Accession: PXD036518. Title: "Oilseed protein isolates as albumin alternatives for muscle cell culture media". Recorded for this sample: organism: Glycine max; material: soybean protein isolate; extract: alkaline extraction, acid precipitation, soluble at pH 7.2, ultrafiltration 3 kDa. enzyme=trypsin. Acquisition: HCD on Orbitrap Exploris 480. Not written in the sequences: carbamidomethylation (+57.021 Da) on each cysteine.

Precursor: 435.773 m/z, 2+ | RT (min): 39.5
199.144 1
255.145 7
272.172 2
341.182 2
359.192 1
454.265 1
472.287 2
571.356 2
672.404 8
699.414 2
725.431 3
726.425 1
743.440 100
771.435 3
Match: VVSLSIPR
Probability correct: 0.75
Could also be: another sequence or form (0.25)
Ion assignments: {"y6": 672.40, "y2-17": 255.15, "y2": 272.17, "y4": 472.29, "b2": 199.14}